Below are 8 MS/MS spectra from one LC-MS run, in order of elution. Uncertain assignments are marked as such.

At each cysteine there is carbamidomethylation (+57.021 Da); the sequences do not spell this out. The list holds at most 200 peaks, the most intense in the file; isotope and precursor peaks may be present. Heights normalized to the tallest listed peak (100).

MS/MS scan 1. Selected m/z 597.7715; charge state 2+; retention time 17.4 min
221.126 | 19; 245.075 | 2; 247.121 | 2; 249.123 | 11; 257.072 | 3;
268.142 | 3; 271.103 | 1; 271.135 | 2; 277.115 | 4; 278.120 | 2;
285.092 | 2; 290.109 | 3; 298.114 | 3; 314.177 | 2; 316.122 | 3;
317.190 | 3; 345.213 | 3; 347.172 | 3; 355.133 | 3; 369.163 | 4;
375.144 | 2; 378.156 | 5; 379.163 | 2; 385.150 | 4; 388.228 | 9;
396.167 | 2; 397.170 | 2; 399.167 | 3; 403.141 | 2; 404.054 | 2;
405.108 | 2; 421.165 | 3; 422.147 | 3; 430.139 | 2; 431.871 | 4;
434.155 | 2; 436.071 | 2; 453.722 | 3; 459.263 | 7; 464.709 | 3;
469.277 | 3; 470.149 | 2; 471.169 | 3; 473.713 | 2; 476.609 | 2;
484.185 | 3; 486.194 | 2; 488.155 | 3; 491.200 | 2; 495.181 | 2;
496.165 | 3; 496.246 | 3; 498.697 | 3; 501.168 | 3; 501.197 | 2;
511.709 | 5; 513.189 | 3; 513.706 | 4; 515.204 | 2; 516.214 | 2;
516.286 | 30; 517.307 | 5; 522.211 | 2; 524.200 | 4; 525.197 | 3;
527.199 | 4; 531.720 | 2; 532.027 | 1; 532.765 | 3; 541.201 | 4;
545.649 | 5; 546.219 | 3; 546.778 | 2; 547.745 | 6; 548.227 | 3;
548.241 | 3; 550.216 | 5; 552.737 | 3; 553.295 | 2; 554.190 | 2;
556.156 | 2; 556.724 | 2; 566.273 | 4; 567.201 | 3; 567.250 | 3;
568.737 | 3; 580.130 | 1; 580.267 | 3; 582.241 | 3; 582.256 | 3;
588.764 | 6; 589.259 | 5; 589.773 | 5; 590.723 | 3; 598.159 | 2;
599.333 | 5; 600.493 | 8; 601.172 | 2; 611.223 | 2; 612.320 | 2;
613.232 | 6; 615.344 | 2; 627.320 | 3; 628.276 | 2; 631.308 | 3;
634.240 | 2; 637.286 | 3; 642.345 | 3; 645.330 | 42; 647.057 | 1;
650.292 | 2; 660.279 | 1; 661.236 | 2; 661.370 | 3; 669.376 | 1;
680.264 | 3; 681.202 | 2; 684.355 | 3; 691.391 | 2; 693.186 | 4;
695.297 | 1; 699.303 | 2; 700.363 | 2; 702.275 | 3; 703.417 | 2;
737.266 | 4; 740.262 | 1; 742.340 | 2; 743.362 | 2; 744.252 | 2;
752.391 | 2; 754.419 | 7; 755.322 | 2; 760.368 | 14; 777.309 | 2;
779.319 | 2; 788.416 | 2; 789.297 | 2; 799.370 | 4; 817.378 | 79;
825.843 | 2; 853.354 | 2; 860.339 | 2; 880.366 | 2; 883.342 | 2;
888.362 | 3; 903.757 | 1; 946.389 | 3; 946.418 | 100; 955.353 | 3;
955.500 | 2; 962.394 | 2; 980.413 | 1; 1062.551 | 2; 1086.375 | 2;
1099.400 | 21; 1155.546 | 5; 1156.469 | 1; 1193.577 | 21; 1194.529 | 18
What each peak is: y3 317.190; y4 388.228; y5 459.263; y6 516.286; y7 645.330; y8 760.368; y9 817.378; y10 946.418; y10^2 473.713; b2 249.123; b5 550.216; y7-H2O 627.320; y8-H2O 742.340; y9-H2O 799.370; y10-H2O^2 464.709; b6-H2O 661.236; b8-H2O 789.297; b9-H2O 860.339; a2 221.126; precursor-H2O^2 588.764; precursor 1194.529; DE internal 245.075; FE internal 277.115
Sequence: TFEGDEGAAAAR
Match probability: 0.99
Alternatives: n/a
Formula: C49H75N15O20; Calculated monoisotopic mass: 1193.5313 Da; Error: -2.4 ppm; Measured neutral mass: 1193.528 Da

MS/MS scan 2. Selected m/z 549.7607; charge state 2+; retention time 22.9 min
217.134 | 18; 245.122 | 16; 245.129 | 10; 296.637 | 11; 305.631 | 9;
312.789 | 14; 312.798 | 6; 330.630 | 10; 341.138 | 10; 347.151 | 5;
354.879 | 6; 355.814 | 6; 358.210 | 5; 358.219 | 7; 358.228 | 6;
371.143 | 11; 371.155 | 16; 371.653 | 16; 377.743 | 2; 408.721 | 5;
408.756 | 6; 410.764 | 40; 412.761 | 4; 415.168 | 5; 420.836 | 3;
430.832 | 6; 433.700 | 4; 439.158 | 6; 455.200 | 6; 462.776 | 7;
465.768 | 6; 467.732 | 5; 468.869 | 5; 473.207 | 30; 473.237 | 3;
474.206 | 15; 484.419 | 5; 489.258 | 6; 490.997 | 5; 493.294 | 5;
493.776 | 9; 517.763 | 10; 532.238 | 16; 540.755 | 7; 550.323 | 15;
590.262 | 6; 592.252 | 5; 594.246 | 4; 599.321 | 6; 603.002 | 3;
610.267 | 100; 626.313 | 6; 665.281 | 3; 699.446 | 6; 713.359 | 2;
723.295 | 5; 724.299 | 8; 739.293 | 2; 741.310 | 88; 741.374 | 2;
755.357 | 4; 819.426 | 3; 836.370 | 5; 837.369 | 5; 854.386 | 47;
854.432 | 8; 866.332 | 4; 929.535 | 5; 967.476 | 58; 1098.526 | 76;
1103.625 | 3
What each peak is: y4 473.207; y5 610.267; y6 741.310; y6^2 371.155; y7 854.386; y8 967.476; b2 245.129; b3 358.219; b4 489.258; b5 626.313; b6 713.359; y4-H2O 455.200; y5-H2O 592.252; y5-H2O^2 296.637; y6-H2O 723.295; y7-H2O 836.370; y7-NH3 837.369; a2 217.134; precursor-H2O^2 540.755; y6^2 iso1 371.653; y4 iso1 474.206
Sequence: MLLMHSN(-nh3)NR
Match probability: 0.35
Alternatives: MLLMHSNN(-nh3)R (0.35); another sequence or form (0.30)
The doubt is over which residue is modified.
Measured neutral mass: 1097.507 Da

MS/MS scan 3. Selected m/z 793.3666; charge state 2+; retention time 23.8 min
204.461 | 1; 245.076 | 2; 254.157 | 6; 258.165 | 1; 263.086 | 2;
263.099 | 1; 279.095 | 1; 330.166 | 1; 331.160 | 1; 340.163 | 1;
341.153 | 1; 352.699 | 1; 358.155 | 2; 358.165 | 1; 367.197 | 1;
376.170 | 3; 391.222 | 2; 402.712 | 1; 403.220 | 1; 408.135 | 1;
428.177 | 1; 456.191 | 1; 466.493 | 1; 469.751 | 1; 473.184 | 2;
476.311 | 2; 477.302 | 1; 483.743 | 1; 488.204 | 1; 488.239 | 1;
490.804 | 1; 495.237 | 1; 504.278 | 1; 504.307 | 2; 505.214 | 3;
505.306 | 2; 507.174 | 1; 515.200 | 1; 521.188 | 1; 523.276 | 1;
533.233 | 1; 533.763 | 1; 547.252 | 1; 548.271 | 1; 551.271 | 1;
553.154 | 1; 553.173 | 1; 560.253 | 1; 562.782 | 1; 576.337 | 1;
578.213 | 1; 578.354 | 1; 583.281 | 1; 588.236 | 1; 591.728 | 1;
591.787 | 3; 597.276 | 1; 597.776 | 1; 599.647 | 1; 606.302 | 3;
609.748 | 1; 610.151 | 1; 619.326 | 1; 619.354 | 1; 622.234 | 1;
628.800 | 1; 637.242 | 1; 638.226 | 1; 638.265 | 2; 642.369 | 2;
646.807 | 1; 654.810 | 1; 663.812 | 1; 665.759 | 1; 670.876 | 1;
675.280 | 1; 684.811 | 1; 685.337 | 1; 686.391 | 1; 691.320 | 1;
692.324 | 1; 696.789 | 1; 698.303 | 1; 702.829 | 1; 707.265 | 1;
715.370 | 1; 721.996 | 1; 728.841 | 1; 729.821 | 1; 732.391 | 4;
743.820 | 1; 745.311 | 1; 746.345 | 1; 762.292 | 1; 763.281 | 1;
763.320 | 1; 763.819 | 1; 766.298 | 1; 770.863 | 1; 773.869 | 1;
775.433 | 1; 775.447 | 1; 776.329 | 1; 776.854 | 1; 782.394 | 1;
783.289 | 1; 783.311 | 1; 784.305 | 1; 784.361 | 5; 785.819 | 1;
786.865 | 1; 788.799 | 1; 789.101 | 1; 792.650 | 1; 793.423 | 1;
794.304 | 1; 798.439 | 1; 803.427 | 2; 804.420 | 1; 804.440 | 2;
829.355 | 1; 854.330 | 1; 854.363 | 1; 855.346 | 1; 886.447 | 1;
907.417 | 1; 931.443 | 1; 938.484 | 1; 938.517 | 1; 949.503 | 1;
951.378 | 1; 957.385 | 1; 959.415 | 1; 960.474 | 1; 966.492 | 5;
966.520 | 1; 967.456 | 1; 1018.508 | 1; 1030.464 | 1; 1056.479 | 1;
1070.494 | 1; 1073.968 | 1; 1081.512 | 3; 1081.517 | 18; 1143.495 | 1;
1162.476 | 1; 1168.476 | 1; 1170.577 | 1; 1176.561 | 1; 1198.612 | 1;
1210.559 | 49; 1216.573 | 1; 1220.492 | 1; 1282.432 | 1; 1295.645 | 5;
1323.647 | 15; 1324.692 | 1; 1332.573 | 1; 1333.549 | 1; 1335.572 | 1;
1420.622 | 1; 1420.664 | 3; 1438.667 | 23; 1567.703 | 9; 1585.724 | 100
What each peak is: y2 263.086; y3 376.170; y4 505.214; y6 783.311; y12 1332.573; b2 254.157; b3 391.222; b4 504.307; b7 732.391; b8 803.427; b9 966.492; b9^2 483.743; b10 1081.517; b11 1210.559; b12 1323.647; b13 1438.667; y2-H2O 245.076; y3-H2O 358.165; b7-NH3 715.370; b11-NH3^2 597.276; b13-H2O 1420.664; a4 476.311; a8 775.433; a12 1295.645; precursor-H2O^2 784.361; precursor 1585.724; YD internal 279.095; DELD internal 473.184
Sequence: RPHIGGNAYDELDE
Match probability: 0.99
Alternatives: n/a
Formula: C67H100N20O25; Calculated monoisotopic mass: 1584.7168 Da; Error: +1.1 ppm; Measured neutral mass: 1584.719 Da

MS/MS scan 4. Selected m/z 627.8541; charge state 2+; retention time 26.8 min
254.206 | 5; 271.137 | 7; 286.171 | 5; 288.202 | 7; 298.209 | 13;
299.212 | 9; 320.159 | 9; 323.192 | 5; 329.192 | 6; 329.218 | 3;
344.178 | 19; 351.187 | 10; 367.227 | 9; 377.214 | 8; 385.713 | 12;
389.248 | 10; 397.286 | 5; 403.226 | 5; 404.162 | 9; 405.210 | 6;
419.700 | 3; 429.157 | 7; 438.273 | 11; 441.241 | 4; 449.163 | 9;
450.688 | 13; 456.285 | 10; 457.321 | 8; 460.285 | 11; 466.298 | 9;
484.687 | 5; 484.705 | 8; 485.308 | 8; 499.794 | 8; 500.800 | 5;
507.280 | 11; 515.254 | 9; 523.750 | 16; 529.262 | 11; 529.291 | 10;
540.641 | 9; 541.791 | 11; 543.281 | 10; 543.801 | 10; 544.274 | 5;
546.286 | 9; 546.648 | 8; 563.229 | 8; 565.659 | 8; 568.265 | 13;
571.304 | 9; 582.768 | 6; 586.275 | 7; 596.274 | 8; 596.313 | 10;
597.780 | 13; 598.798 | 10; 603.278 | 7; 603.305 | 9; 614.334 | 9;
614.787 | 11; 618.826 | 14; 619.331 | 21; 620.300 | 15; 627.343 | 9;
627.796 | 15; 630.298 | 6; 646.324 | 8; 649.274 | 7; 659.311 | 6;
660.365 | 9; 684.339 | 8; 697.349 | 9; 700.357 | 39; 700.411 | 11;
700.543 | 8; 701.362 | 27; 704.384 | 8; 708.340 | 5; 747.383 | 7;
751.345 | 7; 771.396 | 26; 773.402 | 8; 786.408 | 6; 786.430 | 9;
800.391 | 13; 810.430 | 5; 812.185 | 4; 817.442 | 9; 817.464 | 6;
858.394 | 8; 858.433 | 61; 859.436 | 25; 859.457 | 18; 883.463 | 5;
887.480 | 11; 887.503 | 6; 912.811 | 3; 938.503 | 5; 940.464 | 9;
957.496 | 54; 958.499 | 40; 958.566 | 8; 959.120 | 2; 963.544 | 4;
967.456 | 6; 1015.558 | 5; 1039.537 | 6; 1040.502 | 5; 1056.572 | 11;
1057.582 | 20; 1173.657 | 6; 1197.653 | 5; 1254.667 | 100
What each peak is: y3 403.226; y5 603.305; y6 700.357; y7 771.396; y8 858.433; y9 957.496; y10 1056.572; b3 298.209; b4 397.286; y4-NH3 515.254; y5-NH3 586.275; y9-NH3 940.464; y10-NH3 1039.537; b5-H2O 466.298; precursor-NH3^2 619.331; y6 iso1 701.362; y8 iso1 859.436; y9 iso1 958.499
Sequence: VVVVSAPAEVQ(deam)R
Match probability: 0.98
Alternatives: n/a
Formula: C55H95N15O18; Calculated monoisotopic mass: 1253.6980 Da; Error: -3.4 ppm; Measured neutral mass: 1253.694 Da

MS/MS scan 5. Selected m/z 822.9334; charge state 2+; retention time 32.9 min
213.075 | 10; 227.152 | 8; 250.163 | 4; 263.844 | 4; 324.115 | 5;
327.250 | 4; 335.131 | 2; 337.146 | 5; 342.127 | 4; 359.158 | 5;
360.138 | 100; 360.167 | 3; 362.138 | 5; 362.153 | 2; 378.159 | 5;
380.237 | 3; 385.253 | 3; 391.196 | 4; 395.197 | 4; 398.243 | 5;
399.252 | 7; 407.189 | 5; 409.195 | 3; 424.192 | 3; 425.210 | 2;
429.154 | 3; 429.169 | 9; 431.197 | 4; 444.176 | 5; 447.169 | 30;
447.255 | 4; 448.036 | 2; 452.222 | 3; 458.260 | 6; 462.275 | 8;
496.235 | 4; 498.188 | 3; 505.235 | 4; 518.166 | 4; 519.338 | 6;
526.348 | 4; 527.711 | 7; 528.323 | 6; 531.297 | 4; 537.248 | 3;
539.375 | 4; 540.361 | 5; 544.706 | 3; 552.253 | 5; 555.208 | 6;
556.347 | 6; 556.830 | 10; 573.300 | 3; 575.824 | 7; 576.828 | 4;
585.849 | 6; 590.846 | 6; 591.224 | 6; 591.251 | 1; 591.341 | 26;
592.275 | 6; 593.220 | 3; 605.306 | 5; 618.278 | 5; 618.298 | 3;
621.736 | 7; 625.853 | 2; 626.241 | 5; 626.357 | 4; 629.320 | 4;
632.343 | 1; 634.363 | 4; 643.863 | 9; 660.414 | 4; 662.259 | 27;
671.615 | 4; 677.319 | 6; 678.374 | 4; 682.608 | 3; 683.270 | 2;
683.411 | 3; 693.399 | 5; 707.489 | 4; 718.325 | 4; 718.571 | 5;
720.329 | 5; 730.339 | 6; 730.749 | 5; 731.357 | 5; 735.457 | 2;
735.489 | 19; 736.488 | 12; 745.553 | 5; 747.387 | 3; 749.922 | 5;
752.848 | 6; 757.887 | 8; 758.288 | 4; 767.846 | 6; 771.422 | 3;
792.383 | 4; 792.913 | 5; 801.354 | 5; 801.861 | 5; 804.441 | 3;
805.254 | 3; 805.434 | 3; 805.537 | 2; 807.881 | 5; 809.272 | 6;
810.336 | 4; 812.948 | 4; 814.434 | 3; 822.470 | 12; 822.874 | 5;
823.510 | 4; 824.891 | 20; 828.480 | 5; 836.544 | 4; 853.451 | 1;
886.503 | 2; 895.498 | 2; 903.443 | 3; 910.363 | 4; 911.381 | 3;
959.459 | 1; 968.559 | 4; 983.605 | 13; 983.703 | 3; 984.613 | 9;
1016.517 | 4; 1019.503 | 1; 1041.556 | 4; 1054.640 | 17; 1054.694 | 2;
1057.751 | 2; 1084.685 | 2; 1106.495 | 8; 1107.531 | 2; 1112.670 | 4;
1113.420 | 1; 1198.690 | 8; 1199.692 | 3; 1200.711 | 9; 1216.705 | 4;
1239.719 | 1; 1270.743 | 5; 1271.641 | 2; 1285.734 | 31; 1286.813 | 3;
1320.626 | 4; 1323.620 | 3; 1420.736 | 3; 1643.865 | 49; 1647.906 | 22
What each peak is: y3 360.138; y4 447.169; y6 591.224; y7 662.259; y9 910.363; y11 1106.495; b5 539.375; b7 735.489; b8 836.544; b9 983.605; b10 1054.640; b12 1198.690; b13 1285.734; y3-H2O 342.127; y4-H2O 429.169; y15-NH3^2 757.887; b12-H2O^2 590.846; b12-NH3^2 591.341; b13-H2O^2 634.363; a7 707.489; precursor-NH3^2 814.434; PVTFAG internal 573.300; b7 iso1 736.488; b9 iso1 984.613; b12 iso1 1199.692
Sequence: IIVGRPVTFAGSSPDE
Match probability: 0.80
Alternatives: another sequence or form (0.20)
Measured neutral mass: 1643.852 Da

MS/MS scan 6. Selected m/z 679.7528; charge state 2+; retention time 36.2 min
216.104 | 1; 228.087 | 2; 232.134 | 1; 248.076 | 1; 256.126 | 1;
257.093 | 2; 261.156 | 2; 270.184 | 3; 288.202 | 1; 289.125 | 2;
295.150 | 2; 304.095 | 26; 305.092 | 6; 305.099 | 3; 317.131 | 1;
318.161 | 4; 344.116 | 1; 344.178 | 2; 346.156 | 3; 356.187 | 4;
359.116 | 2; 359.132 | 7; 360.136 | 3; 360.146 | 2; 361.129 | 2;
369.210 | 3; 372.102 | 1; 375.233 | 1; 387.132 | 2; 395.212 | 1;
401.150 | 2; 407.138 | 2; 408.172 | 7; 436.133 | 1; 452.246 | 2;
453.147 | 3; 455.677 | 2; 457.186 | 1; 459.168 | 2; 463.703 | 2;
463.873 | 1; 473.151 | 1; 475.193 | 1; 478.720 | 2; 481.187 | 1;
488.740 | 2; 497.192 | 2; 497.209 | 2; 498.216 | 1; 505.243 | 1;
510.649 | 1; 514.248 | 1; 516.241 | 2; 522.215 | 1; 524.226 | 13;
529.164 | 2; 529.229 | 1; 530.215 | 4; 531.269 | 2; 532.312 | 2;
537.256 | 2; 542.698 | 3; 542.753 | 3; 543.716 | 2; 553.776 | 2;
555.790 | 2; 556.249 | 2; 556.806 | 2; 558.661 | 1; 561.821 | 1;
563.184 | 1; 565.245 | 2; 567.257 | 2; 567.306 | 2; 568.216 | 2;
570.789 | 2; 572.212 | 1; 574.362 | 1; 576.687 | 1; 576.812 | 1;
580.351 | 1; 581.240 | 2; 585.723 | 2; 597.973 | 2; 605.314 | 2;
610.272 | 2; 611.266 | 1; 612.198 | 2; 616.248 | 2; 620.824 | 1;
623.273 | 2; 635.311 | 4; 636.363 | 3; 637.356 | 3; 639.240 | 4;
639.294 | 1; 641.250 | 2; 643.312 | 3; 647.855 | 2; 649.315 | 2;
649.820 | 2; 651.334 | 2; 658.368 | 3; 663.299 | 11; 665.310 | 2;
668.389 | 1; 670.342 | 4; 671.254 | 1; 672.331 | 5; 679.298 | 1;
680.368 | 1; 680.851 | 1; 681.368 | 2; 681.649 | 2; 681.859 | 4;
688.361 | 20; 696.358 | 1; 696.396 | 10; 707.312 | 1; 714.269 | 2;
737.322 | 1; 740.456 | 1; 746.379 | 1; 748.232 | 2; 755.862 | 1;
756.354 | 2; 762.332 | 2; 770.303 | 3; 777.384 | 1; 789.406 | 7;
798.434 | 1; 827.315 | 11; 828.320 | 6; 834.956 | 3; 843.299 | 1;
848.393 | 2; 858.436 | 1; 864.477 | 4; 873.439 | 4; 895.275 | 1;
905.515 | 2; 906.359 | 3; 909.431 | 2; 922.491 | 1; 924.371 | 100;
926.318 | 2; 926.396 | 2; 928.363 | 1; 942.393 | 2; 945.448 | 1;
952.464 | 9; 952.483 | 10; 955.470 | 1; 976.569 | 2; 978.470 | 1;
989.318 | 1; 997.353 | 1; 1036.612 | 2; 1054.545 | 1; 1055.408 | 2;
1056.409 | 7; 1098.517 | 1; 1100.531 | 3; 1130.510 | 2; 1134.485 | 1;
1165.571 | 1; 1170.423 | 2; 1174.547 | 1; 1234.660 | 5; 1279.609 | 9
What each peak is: y4 524.226; y6 770.303; y7 827.315; y8 924.371; y9 1055.408; y10 1170.423; y10^2 585.723; b3 304.095; y8-H2O 906.359; DMPG internal 401.150; b3 iso1 305.099; y7 iso1 828.320
Sequence: GMDMPGMDMSMR
Match probability: 0.99
Alternatives: n/a
Formula: C51H87N15O18S5; Calculated monoisotopic mass: 1357.4957 Da; Error: -3.4 ppm; Measured neutral mass: 1357.491 Da

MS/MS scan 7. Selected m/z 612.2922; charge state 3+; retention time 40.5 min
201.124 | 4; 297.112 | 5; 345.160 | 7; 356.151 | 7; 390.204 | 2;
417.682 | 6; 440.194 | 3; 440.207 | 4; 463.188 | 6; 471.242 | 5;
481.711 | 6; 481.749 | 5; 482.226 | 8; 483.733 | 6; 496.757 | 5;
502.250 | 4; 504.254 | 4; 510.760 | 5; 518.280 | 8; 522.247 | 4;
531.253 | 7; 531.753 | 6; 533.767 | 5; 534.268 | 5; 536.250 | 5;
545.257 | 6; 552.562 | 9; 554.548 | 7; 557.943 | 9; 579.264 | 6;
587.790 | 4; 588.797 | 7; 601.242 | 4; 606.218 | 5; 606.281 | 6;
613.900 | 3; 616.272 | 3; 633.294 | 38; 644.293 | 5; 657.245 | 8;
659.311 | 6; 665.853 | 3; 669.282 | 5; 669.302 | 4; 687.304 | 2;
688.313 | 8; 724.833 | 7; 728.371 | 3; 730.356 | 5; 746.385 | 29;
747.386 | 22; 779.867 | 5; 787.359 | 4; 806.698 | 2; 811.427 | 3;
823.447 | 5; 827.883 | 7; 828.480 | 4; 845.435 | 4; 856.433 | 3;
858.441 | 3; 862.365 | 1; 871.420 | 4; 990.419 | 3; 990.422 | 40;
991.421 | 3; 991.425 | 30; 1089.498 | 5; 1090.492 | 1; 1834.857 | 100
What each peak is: y3 390.204; y5 633.294; y6 746.385; y7 845.435; y11^2 665.853; b7 862.365; b8 990.422; b9 1089.498; b9^2 545.257; b11^2 659.311; b13^2 787.359; y5-NH3 616.272; y6-H2O 728.371; b9-H2O^2 536.250; precursor-H2O^3 606.281; precursor 1834.857; y6 iso1 747.386; b8 iso1 991.421; b8 iso1 991.425; b9 iso1 1090.492
Sequence: DLDHPIFQVIDQQSR with an aluminium ion in place of three protons (+23.958 Da); the site is not settled
Match probability: 0.90
Alternatives: n/a
Measured neutral mass: 1833.855 Da

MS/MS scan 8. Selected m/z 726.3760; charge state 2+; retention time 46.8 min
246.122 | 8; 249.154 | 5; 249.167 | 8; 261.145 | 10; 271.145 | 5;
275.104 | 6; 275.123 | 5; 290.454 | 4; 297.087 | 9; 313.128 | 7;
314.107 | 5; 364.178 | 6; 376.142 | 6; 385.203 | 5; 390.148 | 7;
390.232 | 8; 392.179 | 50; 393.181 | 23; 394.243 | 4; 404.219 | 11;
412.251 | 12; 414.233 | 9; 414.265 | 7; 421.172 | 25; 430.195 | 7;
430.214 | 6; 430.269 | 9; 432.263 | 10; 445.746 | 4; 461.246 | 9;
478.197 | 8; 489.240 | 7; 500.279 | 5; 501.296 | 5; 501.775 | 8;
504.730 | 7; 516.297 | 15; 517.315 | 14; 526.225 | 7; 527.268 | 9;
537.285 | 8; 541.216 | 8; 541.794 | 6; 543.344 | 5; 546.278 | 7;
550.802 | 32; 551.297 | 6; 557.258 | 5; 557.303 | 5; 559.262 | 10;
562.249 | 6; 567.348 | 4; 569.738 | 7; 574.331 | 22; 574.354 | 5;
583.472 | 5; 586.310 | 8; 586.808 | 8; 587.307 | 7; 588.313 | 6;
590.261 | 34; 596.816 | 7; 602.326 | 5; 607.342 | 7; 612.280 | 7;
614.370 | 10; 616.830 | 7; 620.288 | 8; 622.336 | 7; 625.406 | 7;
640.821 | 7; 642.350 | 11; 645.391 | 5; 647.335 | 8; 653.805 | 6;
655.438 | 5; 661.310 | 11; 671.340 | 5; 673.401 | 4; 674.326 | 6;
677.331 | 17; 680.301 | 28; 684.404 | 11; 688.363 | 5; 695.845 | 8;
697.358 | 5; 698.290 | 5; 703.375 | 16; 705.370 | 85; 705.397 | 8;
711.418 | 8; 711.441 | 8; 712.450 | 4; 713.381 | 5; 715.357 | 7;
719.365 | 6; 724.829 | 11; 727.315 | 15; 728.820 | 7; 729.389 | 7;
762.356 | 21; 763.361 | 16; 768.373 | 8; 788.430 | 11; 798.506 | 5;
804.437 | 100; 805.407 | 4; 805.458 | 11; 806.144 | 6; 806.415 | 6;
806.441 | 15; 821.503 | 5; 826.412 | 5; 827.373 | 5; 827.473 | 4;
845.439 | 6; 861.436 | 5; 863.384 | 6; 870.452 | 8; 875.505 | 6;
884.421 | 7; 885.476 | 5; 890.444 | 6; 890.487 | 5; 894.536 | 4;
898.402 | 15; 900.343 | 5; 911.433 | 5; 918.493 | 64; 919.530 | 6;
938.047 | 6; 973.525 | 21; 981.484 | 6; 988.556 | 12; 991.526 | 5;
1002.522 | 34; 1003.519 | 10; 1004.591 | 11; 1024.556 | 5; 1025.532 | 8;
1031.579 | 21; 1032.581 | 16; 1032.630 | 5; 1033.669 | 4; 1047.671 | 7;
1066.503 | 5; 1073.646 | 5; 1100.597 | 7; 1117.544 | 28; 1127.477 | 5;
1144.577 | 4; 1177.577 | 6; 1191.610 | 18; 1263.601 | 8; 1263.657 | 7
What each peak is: y2 261.145; y3 421.172; y5 647.335; b4 430.269; b6 642.350; b7 805.407; b8 918.493; b9 1031.579; b9^2 516.297; b10 1191.610; b4-H2O 412.251; b9 iso1 1032.581
Sequence: KSITPDYLICLE
Match probability: 0.75
Alternatives: another sequence or form (0.25)
Measured neutral mass: 1450.737 Da

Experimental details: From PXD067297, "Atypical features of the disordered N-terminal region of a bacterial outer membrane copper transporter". Organism: Caulobacter vibrioides NA1000. Digestion protease: trypsin. Mass spectrometer: timsTOF Pro.